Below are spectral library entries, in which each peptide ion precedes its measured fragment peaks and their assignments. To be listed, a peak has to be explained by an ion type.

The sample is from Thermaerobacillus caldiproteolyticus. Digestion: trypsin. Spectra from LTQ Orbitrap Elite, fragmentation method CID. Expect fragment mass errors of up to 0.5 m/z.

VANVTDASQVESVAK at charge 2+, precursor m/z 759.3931
285.05;9 (b3)
317.14;9 (y3)
356.20;9 (a4)
404.15;8 (y4)
533.21;10 (y5)
600.40;11 (b6)
632.29;8 (y6)
710.06;9 (y14^2)
740.37;21 (b8-18)
741.42;100 (b8-17)
742.44;49 (b8-17 iso1)
750.08;66 (p-18^2)
847.41;26 (y8)
918.51;20 (y9)
985.39;9 (b10)
1033.49;28 (y10)
1034.54;18 (y10 iso1)
1114.59;9 (b11)
1134.59;54 (y11)
1135.56;8 (y11 iso1)
1233.68;8 (y12)
ID confidence: 99%